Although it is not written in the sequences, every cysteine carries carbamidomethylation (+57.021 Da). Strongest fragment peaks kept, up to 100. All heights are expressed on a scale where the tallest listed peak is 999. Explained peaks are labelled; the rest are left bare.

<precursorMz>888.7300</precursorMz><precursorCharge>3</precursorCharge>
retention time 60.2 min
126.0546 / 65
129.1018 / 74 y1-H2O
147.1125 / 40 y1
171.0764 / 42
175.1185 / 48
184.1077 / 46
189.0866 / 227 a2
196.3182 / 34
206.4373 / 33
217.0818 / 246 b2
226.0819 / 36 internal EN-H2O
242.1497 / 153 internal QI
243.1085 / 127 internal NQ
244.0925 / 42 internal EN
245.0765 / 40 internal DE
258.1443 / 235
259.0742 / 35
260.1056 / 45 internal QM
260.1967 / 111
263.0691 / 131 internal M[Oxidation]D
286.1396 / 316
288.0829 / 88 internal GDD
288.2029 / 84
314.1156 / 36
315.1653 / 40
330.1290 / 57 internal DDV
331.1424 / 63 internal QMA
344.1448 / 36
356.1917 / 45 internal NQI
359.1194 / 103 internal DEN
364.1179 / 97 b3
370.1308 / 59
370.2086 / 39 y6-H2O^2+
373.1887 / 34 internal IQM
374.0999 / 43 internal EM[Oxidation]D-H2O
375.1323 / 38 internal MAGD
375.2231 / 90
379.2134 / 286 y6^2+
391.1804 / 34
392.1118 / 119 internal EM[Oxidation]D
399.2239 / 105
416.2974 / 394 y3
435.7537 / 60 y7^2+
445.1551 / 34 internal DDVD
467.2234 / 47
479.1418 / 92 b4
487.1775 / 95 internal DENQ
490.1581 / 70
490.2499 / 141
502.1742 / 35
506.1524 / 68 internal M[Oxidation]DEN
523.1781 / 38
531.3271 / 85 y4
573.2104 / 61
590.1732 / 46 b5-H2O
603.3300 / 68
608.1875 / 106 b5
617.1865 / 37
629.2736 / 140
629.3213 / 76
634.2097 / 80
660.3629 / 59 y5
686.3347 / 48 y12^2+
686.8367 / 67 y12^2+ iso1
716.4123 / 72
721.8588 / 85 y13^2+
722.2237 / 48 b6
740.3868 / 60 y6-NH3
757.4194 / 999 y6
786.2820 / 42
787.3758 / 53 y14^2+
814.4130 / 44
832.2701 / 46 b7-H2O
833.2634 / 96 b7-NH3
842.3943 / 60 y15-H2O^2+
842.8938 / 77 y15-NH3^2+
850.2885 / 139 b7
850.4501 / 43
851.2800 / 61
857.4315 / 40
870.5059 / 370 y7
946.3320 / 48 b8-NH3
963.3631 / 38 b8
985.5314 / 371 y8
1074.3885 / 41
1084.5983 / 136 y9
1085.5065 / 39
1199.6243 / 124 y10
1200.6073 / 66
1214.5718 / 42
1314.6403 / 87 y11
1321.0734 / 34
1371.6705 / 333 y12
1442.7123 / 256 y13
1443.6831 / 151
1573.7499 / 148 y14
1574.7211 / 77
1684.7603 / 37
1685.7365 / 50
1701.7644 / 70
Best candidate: SEM[Oxidation]DENQIQMAGDDVDLPEDLRK, 99%
Formula: C107H174N30O45S2
Error: -0.3 ppm
Share of listed intensity explained: 69%
Precursor neutral mass: 2663.168 Da
Residues the ladder does not order: S1-E2, L21-R22

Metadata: The material is from Homo sapiens. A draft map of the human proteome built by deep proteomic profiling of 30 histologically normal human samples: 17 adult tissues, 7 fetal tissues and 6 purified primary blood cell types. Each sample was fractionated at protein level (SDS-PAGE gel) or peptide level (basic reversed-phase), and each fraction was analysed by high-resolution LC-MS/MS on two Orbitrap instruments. Experimental condition: clinical group: histologically normal; time: adult; material: retina; extract: basic reversed-phase peptide fractionation; method: basic reversed-phase fractionation, LTQ Orbitrap Elite; fraction: 18. The protease used was trypsin. Fragmentation | HCD.